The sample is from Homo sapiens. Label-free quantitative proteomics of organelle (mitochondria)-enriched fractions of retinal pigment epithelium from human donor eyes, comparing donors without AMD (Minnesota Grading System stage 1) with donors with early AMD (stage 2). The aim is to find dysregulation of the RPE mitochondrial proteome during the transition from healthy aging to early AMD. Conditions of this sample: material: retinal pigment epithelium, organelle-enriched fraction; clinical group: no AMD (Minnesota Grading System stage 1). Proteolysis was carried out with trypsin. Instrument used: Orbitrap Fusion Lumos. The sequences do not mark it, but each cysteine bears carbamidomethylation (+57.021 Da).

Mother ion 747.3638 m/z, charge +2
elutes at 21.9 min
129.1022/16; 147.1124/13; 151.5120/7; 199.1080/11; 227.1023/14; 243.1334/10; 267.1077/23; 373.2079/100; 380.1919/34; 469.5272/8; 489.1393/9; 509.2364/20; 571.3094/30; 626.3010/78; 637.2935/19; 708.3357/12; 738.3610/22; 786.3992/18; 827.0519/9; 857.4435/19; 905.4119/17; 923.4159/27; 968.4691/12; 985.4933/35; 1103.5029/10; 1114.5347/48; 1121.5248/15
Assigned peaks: 129.1022: y(1)-H2O, 147.1124: y(1), 199.1080: int(PT), 227.1023: int(PE), 243.1334: b(2), 267.1077: int(EH), 373.2079: y(3), 380.1919: b(3), 509.2364: b(4), 571.3094: y(5), 626.3010: y(11)^2, 637.2935: b(5), 708.3357: b(6), 738.3610: p-H2O^2, 786.3992: y(7), 857.4435: y(8), 905.4119: b(8)-H2O, 923.4159: b(8), 968.4691: y(9)-NH3, 985.4933: y(9), 1103.5029: b(10)-H2O, 1114.5347: y(10), 1121.5248: b(10)
Suggested sequence: LEHEQASQPTPEK
Chance of being right: 99%
Modifications: none
Formula: C63H100N18O24
Calculated monoisotopic mass: 1492.7158 Da
Mass error: -1.8 ppm
Matched intensity: 95%
Cleavages seen: 8 of 12